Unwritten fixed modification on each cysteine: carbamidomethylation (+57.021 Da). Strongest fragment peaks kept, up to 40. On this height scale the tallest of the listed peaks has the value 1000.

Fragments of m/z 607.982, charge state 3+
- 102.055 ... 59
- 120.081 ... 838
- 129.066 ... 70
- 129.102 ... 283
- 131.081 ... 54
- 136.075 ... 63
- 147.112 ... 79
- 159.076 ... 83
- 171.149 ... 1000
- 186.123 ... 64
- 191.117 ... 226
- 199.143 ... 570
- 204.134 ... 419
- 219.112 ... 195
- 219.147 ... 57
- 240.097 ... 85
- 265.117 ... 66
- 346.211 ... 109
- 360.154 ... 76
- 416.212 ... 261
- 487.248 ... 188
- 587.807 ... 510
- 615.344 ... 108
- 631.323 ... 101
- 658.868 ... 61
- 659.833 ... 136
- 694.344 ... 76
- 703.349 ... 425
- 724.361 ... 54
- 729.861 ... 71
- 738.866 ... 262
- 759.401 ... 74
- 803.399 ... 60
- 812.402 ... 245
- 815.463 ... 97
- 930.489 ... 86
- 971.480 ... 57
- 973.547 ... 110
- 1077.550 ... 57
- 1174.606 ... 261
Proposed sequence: VVFASGSPFDSLKAPDGK
Confidence: 99%
Lower-ranked matches: none
Chemical formula: C83H128N20O26; Intensity explained: 90%; Backbone bonds with an ion: 14 of 17; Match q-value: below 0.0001
Fragment assignments:
mz,ion
120.081,immonium F
129.102,y(1)-18
131.081,int AS-28
147.112,y(1)
159.076,int AS
171.149,a(2)
186.123,y(2)-18
191.117,int FA-28
199.143,b(2)
204.134,y(2)
219.112,int FA
346.211,b(3)
360.154,int PFD
416.212,y(4)
487.248,y(5)
587.807,y(11)(2+)
615.344,y(6)
631.323,y(12)(2+)
659.833,y(13)(2+)
694.344,y(14)-18(2+)
703.349,y(14)(2+)
729.861,y(15)-18(2+)
738.866,y(15)(2+)
803.399,y(16)-18(2+)
812.402,y(16)(2+)
815.463,y(8)
930.489,y(9)
1077.550,y(10)
1174.606,y(11)

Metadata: Sampled organism(s): Marchantia polymorpha. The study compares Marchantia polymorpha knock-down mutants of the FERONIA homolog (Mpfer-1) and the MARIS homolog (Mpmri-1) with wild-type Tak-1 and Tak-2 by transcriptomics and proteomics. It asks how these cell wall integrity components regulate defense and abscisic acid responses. The sample: run type: fraction series; material: thallus with rhizoids; pooled conditions: Tak-1, Tak-2, Mpfer-1, Mpmri-1; extract: strong cation exchange fractionation; fraction: SCX fraction 8. Protein digestion was performed with trypsin. Spectra from Q Exactive Plus, fragmentation method HCD.